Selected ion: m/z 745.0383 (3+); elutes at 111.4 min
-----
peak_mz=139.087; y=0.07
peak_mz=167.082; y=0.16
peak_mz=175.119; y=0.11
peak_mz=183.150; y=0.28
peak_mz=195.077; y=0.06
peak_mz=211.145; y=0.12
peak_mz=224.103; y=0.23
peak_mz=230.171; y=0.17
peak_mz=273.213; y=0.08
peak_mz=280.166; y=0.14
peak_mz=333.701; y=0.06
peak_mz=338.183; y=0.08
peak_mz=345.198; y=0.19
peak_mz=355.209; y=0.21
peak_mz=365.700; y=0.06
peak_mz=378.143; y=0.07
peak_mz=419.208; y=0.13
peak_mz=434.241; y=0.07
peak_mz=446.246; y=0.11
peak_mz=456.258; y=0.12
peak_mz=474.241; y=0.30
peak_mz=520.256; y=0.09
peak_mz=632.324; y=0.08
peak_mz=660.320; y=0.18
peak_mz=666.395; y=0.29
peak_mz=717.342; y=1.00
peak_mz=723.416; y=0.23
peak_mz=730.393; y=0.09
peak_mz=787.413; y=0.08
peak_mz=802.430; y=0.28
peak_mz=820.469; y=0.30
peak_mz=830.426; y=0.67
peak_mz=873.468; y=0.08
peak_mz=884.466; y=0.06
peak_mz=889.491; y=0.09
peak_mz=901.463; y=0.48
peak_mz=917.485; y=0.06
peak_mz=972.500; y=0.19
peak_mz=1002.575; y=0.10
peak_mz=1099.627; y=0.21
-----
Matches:
1) [TMT6plex]-DEWGLAAPIS[Phospho]PGPLTPM[Oxidation]R | secure, 99%
Modified residues: a TMT 6/10/11-plex tag on the N-terminus, phosphorylation on S10 and oxidation on M17; Elemental formula: C94[13C]4H155N23[15N]O31PS; Precursor mass error: +3.5 ppm; Share of listed intensity explained: 82%; Cleavages seen: 13 of 17; Stretches of unproven order: P8-S10, P13-L14, P16-M17
Peak labels:
  175.119 y1
  419.208 y3
  520.256 y4
  730.393 y6
  365.700 y6++
  787.413 y7
  884.466 y8
  345.198 b1
  474.241 b2
  660.320 b3
  717.342 b4
  830.426 b5
  901.463 b6
  972.500 b7
  355.209 y3-CH4SO
  456.258 y4-CH4SO
  666.395 y6-CH4SO
  333.701 y6-CH4SO++
  723.416 y7-CH4SO
  820.469 y8-CH4SO
  446.246 a2
  632.324 a3
  802.430 a5
  873.468 a6
  183.150 internal-PI-CO
  211.145 internal-PI
  378.143 internal-PIS[Phospho]
  230.171 cleaved tag

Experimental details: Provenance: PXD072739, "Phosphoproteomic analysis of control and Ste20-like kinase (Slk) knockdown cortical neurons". The specimen is from Mus musculus. Sample details: material: cultured cortical neurons; time: 14-15 days in vitro; medium: Basal Medium Eagle with B-27, FBS, glucose, L-glutamine; extract: phosphopeptide enrichment; mixed conditions: control vector (channels 126-128C) and Slk knockdown shRNA (channels 129N-131). The proteins underwent trypsin digestion. Instrument: Q Exactive (fragmentation by HCD).